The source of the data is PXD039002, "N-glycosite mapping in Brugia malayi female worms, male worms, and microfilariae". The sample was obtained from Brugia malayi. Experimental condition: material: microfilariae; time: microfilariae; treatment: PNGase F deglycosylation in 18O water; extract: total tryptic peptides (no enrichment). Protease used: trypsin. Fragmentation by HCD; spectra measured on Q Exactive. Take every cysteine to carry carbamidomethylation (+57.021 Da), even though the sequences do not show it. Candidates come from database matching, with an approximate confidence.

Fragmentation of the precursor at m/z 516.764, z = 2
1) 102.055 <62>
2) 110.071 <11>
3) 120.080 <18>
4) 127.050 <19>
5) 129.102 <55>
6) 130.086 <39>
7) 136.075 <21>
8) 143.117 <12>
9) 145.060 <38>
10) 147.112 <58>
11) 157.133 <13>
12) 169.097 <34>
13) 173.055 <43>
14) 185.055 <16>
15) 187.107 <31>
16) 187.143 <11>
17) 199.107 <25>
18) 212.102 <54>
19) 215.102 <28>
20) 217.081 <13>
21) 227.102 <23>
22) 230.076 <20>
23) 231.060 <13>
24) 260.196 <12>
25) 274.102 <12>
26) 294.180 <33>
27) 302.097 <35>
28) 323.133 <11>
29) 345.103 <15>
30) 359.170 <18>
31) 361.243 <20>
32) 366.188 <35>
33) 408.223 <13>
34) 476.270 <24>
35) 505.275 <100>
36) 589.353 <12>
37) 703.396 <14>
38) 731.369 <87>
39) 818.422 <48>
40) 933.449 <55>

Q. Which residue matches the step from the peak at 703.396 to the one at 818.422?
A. Difference 115.026, in line with aspartate (D) (residue mass 115.027).

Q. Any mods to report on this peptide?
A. Nope.

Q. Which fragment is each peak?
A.
ion	m/z
y1-18	129.102
y1-17	130.086
y1	147.112
a2	187.107
b2	215.102
y2	260.196
int DDN	345.103
y3	361.243
y4	476.270
y5	589.353
y6	703.396
y7	818.422
y8	933.449

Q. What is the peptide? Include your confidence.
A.
1. VDDNIDTIK: secure, 99%

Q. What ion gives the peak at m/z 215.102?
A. Peak at m/z 215.102, assigned b2: the first 2 residues (VD), charge 1+.

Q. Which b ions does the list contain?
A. b2.